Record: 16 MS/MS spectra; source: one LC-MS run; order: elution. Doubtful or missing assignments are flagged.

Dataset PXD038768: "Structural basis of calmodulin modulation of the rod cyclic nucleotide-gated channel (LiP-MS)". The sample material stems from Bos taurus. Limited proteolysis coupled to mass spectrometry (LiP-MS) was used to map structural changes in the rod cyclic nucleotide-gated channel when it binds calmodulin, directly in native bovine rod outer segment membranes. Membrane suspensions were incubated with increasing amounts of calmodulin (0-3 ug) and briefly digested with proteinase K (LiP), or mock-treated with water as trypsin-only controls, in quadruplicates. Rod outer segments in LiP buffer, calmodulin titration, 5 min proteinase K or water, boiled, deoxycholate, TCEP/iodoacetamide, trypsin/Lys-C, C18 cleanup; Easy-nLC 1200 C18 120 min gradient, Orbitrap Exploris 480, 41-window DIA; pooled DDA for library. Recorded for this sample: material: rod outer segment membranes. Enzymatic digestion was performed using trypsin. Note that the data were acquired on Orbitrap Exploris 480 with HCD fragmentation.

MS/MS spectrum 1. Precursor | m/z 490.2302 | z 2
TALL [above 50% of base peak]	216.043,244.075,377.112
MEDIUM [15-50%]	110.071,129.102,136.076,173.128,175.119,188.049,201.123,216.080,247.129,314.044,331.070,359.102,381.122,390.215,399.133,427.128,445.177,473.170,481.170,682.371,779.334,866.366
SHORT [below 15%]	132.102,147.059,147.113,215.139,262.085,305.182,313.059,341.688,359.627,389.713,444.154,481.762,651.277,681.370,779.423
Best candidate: ISGAC[Carbamidomethyl]DASAK, 0.85
Matched intensity: 17%
Bonds covered: 5 of 9
Peak labels:
* 147.113 = y1
* 305.182 = y3
* 651.277 = y6
* 779.334 = y8
* 866.366 = y9
* 201.123 = b2
* 129.102 = y1-H2O
* 173.128 = a2

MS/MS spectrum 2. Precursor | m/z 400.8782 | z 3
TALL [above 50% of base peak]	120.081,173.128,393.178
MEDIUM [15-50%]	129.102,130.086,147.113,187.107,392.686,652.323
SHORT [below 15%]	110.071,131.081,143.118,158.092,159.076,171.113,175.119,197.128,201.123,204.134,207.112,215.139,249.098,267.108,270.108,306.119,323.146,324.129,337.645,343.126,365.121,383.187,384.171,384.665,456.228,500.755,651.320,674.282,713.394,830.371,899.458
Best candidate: SLTGESDHVKK, 0.75
Peak labels:
* 147.113 = y1
* 713.394 = y6
* 899.458 = y8
* 500.755 = y9^2
* 201.123 = b2
* 129.102 = y1-H2O
* 130.086 = y1-NH3
* 173.128 = a2
* 110.071 = Imm-H

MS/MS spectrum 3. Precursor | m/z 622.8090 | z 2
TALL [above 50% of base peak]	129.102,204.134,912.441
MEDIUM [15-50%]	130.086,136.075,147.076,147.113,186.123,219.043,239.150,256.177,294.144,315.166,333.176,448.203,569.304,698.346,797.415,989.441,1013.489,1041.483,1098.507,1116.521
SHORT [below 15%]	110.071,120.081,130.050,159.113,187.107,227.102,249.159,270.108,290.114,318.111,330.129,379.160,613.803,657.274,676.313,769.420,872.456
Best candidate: VRPTDEVDEGK, 0.99
Matched intensity: 76%
Bonds covered: 7 of 10
Peak labels:
* 147.113 = y1
* 204.134 = y2
* 333.176 = y3
* 448.203 = y4
* 676.313 = y6
* 989.441 = y9
* 256.177 = b2
* 569.304 = b5
* 698.346 = b6
* 797.415 = b7
* 912.441 = b8
* 1041.483 = b9
* 1098.507 = b10
* 129.102 = y1-H2O
* 130.086 = y1-NH3
* 186.123 = y2-H2O
* 187.107 = y2-NH3
* 315.166 = y3-H2O
* 239.150 = b2-NH3
* 769.420 = a7
* 1013.489 = a9
* 613.803 = precursor-H2O^2
* 657.274 = internal-PTDEVD

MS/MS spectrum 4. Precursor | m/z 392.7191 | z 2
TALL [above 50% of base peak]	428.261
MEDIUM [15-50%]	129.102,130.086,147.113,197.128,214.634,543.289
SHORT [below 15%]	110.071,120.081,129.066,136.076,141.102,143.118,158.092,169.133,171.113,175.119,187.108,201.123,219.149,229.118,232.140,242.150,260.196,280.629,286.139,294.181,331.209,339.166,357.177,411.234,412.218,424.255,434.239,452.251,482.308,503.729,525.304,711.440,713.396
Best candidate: AGLDPVGR, 0.99
Matched intensity: 61%
Bonds covered: 7 of 7
Peak labels:
* 175.119 = y1
* 232.140 = y2
* 331.209 = y3
* 428.261 = y4
* 214.634 = y4^2
* 543.289 = y5
* 713.396 = y7
* 129.066 = b2
* 242.150 = b3
* 357.177 = b4
* 158.092 = y1-NH3
* 411.234 = y4-NH3
* 339.166 = b4-H2O
* 143.118 = internal-GL-CO
* 169.133 = internal-PV-CO
* 171.113 = internal-GL
* 197.128 = internal-PV
* 201.123 = internal-LD-CO
* 229.118 = internal-LD
* 286.139 = internal-GLD

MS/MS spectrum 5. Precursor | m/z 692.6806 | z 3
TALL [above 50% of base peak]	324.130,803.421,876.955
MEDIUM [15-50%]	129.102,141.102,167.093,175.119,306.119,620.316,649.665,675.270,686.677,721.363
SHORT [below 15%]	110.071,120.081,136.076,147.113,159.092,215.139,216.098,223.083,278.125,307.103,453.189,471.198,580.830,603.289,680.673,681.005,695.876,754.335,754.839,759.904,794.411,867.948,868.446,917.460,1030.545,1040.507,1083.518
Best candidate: EH[Carbamidomethyl]FSQTELLGRPYGTQR, 0.20; alternatively [Carbamidomethyl]-EHFSQTELLGRPYGTQR, 0.15
Peak labels for the first candidate:
* 175.119 = y1
* 721.363 = y6
* 580.830 = y10^2
* 695.876 = y12^2
* 759.904 = y13^2
* 803.421 = y14^2
* 876.955 = y15^2
* 649.665 = y16^3
* 324.130 = b2
* 471.198 = b3
* 917.460 = y8-NH3
* 1030.545 = y9-NH3
* 794.411 = y14-H2O^2
* 867.948 = y15-H2O^2
* 868.446 = y15-NH3^2
* 306.119 = b2-H2O
* 453.189 = b3-H2O
* 686.677 = precursor-H2O^3
* 216.098 = internal-SQ
* 110.071 = Imm-H
* 120.081 = Imm-F
* 136.076 = Imm-Y

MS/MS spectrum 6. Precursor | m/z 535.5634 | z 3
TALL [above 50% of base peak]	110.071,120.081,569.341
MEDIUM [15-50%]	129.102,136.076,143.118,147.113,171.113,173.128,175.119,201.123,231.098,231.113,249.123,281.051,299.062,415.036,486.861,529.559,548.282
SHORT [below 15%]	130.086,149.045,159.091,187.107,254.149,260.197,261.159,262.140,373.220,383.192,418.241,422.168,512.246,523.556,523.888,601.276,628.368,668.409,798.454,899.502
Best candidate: unidentified

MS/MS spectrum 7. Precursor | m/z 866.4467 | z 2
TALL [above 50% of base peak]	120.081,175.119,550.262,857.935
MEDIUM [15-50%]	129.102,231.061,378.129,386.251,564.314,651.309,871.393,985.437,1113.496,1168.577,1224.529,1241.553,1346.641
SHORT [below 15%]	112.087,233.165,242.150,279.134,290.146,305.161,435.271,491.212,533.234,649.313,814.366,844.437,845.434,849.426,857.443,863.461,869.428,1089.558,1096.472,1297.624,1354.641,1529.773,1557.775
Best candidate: KTRPC[Carbamidomethyl]PEAIDEIFR, 0.90
Matched intensity: 53%
Bonds covered: 6 of 13
Peak labels:
* 175.119 = y1
* 435.271 = y3
* 564.314 = y4
* 863.461 = y7
* 1089.558 = y9
* 1346.641 = y11
* 386.251 = b3
* 869.428 = b7
* 1168.577 = b10
* 1297.624 = b11
* 649.313 = b11^2
* 1557.775 = b13
* 305.161 = y2-NH3
* 1529.773 = a13
* 857.443 = precursor-H2O^2
* 857.935 = precursor-NH3^2
* 112.087 = Imm-R-NH3
* 120.081 = Imm-F

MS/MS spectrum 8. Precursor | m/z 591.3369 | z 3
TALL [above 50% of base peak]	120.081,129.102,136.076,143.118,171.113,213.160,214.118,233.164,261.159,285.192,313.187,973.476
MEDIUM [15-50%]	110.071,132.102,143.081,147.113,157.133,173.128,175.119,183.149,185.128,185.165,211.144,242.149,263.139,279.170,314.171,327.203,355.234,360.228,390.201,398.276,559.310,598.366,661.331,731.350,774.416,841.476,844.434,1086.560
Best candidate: VAALDLGYKPGVEAIQK, 0.85
Matched intensity: 23%
Bonds covered: 5 of 16
Peak labels:
* 147.113 = y1
* 841.476 = y8
* 171.113 = b2
* 242.149 = b3
* 355.234 = b4
* 129.102 = y1-H2O
* 143.118 = a2
* 136.076 = Imm-Y

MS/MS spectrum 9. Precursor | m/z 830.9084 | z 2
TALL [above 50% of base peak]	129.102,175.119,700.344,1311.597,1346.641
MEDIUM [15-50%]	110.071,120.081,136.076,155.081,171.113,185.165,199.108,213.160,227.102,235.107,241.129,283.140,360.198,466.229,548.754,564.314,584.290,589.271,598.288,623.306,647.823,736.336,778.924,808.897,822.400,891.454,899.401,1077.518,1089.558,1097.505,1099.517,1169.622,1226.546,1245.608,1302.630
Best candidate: [Carbamidomethyl]-TRPC[Carbamidomethyl]PEAIDEIFR, 0.30
Peak labels:
* 175.119 = y1
* 564.314 = y4
* 1089.558 = y9
* 1346.641 = y11
* 1097.505 = b9
* 1226.546 = b10
* 822.400 = precursor-NH3^2
* 120.081 = Imm-F

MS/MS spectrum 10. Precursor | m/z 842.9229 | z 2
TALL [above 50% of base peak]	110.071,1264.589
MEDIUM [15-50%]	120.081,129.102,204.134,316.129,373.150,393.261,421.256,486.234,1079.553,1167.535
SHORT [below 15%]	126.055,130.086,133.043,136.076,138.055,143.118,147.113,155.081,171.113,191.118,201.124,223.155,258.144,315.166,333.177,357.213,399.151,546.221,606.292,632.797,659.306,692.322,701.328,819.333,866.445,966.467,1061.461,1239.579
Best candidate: GILHPGEDFLC[Carbamidomethyl]LEGK, 0.50; alternatively GIIHPGEDFLC[Carbamidomethyl]LEGK, 0.50
Peak labels for the first candidate:
* 147.113 = y1
* 204.134 = y2
* 333.177 = y3
* 606.292 = y5
* 866.445 = y7
* 1167.535 = y10
* 1264.589 = y11
* 632.797 = y11^2
* 701.328 = y12^2
* 171.113 = b2
* 421.256 = b4
* 966.467 = b9
* 1079.553 = b10
* 1239.579 = b11
* 129.102 = y1-H2O
* 130.086 = y1-NH3
* 315.166 = y3-H2O
* 692.322 = y12-H2O^2
* 143.118 = a2
* 393.261 = a4
* 155.081 = internal-PG
* 399.151 = internal-PGED
* 546.221 = internal-PGEDF
* 659.306 = internal-PGEDFL
* 110.071 = Imm-H
* 120.081 = Imm-F
* 133.043 = Imm-C(cam)

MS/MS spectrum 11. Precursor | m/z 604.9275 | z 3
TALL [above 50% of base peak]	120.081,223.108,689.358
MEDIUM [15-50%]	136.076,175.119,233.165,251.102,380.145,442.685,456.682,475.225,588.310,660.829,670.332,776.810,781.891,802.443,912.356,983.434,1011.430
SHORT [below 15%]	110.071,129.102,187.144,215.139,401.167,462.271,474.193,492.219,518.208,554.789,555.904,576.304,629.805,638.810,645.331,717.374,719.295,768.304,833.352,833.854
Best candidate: FLDQNPGFADQYFGR plus a calcium ion in place of two protons (+37.947 Da), site not determined, 0.40
Peak labels:
* 175.119 = y1
* 670.332 = y5
* 719.295 = y12^2
* 776.810 = y13^2
* 518.208 = y13^3
* 833.352 = y14^2
* 555.904 = y14^3
* 233.165 = a2
* 120.081 = Imm-F
* 136.076 = Imm-Y
* 833.854 = y14^2 iso1

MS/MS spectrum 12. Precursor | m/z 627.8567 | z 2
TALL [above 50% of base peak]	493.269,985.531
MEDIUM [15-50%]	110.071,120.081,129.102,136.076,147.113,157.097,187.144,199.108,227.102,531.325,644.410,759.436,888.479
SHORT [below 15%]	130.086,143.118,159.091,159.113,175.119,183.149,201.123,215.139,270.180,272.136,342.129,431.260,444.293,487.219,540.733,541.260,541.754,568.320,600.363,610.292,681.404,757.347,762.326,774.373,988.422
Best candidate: GVLPEDLSGVIR, 0.99
Matched intensity: 61%
Bonds covered: 8 of 11
Peak labels:
* 175.119 = y1
* 444.293 = y4
* 531.325 = y5
* 644.410 = y6
* 759.436 = y7
* 888.479 = y8
* 985.531 = y9
* 493.269 = y9^2
* 157.097 = b2
* 270.180 = b3
* 129.102 = a2
* 199.108 = internal-PE-CO
* 201.123 = internal-LS
* 227.102 = internal-PE
* 342.129 = internal-PED

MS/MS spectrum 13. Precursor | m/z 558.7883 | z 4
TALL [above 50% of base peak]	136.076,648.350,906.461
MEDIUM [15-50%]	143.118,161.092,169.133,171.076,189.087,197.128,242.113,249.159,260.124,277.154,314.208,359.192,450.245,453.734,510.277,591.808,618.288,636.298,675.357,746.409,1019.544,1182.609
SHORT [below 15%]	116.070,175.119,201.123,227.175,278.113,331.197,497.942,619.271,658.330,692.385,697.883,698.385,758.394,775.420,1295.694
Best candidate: not identified

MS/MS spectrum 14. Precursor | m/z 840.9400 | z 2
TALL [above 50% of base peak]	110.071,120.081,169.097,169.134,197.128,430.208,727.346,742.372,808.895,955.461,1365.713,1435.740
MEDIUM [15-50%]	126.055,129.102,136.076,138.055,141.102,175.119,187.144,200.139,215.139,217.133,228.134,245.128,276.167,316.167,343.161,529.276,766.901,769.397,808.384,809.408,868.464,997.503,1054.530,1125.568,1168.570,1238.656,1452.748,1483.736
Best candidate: NIDVLQEVLSAAHDR as its M+1 isotope, 0.99
Matched intensity: 22%
Bonds covered: 8 of 14
Peak labels:
* 175.119 = y1
* 769.397 = y7
* 868.464 = y8
* 997.503 = y9
* 1125.568 = y10
* 1238.656 = y11
* 1452.748 = y13
* 228.134 = b2
* 343.161 = b3
* 200.139 = a2
* 110.071 = Imm-H

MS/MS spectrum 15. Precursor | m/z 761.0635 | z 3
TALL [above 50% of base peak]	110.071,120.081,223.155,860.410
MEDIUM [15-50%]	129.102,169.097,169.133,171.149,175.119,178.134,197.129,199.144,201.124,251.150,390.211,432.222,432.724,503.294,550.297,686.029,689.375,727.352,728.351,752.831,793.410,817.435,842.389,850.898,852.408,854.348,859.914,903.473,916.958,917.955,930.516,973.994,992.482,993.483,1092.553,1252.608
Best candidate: VVSIPH[Carbamidomethyl]AMTGSDVLQWISQR, 0.25; alternatively VVSIPHAM[Carbamidomethyl]TGSDVLQWISQR, 0.05
Peak labels for the first candidate:
* 175.119 = y1
* 390.211 = y3
* 503.294 = y4
* 689.375 = y5
* 817.435 = y6
* 930.516 = y7
* 199.144 = b2
* 1252.608 = b12
* 171.149 = a2
* 110.071 = Imm-H

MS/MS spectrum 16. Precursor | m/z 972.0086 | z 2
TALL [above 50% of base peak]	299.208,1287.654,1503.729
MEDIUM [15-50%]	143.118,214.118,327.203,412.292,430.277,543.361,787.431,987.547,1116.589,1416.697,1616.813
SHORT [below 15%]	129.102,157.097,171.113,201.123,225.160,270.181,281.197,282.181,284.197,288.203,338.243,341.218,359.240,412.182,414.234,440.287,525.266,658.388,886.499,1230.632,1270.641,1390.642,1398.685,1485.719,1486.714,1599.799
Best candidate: GVGIISEGNETVEDIAARL, 0.99
Matched intensity: 93%
Bonds covered: 16 of 18
Peak labels:
* 288.203 = y2
* 359.240 = y3
* 430.277 = y4
* 543.361 = y5
* 658.388 = y6
* 787.431 = y7
* 886.499 = y8
* 987.547 = y9
* 1116.589 = y10
* 1230.632 = y11
* 1287.654 = y12
* 1416.697 = y13
* 1503.729 = y14
* 1616.813 = y15
* 157.097 = b2
* 214.118 = b3
* 327.203 = b4
* 440.287 = b5
* 1398.685 = y13-H2O
* 1485.719 = y14-H2O
* 1486.714 = y14-NH3
* 1599.799 = y15-NH3
* 129.102 = a2
* 299.208 = a4
* 412.292 = a5
* 143.118 = internal-GI-CO
* 171.113 = internal-GI
* 201.123 = internal-IS
* 270.181 = internal-VGI
* 284.197 = internal-GII